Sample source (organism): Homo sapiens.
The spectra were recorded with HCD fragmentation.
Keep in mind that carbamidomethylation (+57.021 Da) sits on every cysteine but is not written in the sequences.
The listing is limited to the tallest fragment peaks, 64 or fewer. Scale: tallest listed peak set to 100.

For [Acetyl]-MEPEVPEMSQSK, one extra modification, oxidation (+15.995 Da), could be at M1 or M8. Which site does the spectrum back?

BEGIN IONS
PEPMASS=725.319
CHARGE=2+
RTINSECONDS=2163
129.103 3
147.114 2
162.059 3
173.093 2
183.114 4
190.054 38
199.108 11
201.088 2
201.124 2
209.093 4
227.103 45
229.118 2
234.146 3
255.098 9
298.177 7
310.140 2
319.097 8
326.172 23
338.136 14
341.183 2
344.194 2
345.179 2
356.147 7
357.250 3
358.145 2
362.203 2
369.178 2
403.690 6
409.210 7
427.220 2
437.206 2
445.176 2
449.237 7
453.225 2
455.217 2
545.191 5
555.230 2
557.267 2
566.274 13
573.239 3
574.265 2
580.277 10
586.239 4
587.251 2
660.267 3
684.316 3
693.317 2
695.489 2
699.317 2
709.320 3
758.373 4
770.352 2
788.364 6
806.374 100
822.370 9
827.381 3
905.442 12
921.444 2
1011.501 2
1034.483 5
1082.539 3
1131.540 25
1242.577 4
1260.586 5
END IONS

The observation of b1 at 190.054, y7 at 806.374 and y10 at 1131.540 is consistent with M1 and inconsistent with M8. With the modification at M1, the peptide reads [Acetyl]-M[Oxidation]EPEVPEMSQSK.

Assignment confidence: 0.99
Assignments: 129.103 is y1-H2O | 147.114 is y1 | 162.059 is a1 | 190.054 is b1 | 199.108 is internal EP-CO | 201.124 is internal EV-CO | 209.093 is internal EP-H2O | 227.103 is internal EP | 229.118 is internal EV | 234.146 is y2 | 255.098 is b2-CH4SO | 319.097 is b2 | 326.172 is internal PEV | 338.136 is internal EPE-H2O | 344.194 is y3-H2O | 345.179 is y3-NH3 | 356.147 is internal EPE | 358.145 is internal PEM | 362.203 is y3 | 403.690 is y7(2+) | 445.176 is internal PEMS | 449.237 is y4 | 453.225 is y8(2+) | 455.217 is internal EPEV | 545.191 is b4 | 557.267 is y10-H2O(2+) | 566.274 is y10(2+) | 573.239 is internal PEMSQ | 580.277 is y5 | 660.267 is internal PEMSQS | 693.317 is precursor-CH4SO(2+) | 709.320 is y6 | 788.364 is y7-H2O | 806.374 is y7 | 905.442 is y8 | 1034.483 is y9 | 1131.540 is y10 | 1242.577 is y11-H2O | 1260.586 is y11